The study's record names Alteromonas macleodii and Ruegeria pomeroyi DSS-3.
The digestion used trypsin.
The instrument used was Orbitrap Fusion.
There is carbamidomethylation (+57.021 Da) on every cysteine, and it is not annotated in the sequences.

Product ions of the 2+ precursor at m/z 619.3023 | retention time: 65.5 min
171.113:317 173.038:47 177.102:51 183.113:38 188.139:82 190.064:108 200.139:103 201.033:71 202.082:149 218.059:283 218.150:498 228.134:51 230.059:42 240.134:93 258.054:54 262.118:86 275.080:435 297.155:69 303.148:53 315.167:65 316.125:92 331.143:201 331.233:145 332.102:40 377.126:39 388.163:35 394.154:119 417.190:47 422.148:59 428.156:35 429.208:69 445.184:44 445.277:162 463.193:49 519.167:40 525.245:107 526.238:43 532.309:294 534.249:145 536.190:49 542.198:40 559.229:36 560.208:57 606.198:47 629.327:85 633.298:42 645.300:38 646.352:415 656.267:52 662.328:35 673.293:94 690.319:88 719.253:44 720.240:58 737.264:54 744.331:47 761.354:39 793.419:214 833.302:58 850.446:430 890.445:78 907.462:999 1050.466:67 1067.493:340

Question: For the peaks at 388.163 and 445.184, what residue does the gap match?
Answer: Measured gap 57.021 versus residue mass 57.021: a match to glycine (G).

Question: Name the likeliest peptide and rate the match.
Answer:
* GLCGGFNSNIAK - confident, 99%

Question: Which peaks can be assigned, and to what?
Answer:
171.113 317 b_2
173.038 47 ?
177.102 51 ?
183.113 38 ?
188.139 82 ?
190.064 108 internal-CG-CO
200.139 103 y_2-H2O
201.033 71 ?
202.082 149 internal-NS
218.059 283 internal-CG
218.150 498 y_2
228.134 51 internal-NI
230.059 42 ?
240.134 93 ?
258.054 54 ?
262.118 86 internal-FN
275.080 435 internal-CGG
297.155 69 ?
303.148 53 a_3
315.167 65 y_6-NH3++
316.125 92 internal-NSN
331.143 201 b_3
331.233 145 y_3
332.102 40 ?
377.126 39 ?
388.163 35 b_4
394.154 119 ?
417.190 47 a_5
422.148 59 internal-CGGF
428.156 35 ?
429.208 69 internal-NSNI
445.184 44 b_5
445.277 162 y_4
463.193 49 internal-FNSN
519.167 40 ?
525.245 107 y_10-H2O++
526.238 43 ?
532.309 294 y_5
534.249 145 y_10++
536.190 49 ?
542.198 40 ?
559.229 36 ?
560.208 57 ?
606.198 47 ?
629.327 85 y_6-NH3
633.298 42 ?
645.300 38 ?
646.352 415 y_6
656.267 52 ?
662.328 35 ?
673.293 94 ?
690.319 88 ?
719.253 44 ?
720.240 58 ?
737.264 54 ?
744.331 47 ?
761.354 39 ?
793.419 214 y_7
833.302 58 ?
850.446 430 y_8
890.445 78 ?
907.462 999 y_9
1050.466 67 y_10-NH3
1067.493 340 y_10

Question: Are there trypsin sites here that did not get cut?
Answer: No.

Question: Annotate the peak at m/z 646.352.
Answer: The ion at m/z 646.352 is y_6, corresponding to the last 6 residues (NSNIAK), charge 1+.